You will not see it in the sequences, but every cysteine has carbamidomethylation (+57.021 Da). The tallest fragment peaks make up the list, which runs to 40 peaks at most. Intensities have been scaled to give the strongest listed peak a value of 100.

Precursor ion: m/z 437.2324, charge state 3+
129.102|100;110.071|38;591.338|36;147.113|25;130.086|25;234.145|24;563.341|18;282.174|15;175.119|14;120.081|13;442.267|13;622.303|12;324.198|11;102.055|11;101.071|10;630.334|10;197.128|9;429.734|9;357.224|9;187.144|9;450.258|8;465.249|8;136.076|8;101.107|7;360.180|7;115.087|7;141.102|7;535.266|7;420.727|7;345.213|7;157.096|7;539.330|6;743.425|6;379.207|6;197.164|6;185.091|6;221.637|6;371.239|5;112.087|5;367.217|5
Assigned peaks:
| m/z | ion |
|---|---|
| 147.113 | y1 +K |
| 234.145 | y2 +S |
| 535.266 | y5 +TAE |
| 622.303 | y6 +S |
| 360.180 | y7++ +P |
| 357.224 | b3 +ISR |
| 591.338 | b5 +PH |
| 129.102 | y1-H2O |
| 130.086 | y1-NH3 |
| 379.207 | b7-H2O++ |
| 429.734 | b8-H2O++ |
| 465.249 | b9-H2O++ |
| 563.341 | a5 |
| 101.107 | K immonium |
| 102.055 | E immonium |
| 110.071 | H immonium |
| 112.087 | R-NH3 immonium |
Peptide candidates:
* ISRPHPSTAESK	almost certain
Mods: none
Chemical formula: C55H92N18O19
From protein: La-related protein 4 (LARP4, Q71RC2)
Protein positions: 460-471
Measured neutral mass: 1308.675 Da

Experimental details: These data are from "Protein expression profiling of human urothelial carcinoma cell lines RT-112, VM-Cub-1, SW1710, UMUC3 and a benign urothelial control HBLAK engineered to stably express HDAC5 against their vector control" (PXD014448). The sample was prepared from Homo sapiens. Sample conditions: strain: UM-UC-3; material: cultured cells; genotype: HDAC5 overexpression (lentiviral); health: urothelial carcinoma; medium: DMEM GlutaMAX with 10% fetal calf serum. The digestion used trypsin. Spectra from Q Exactive, fragmentation method HCD.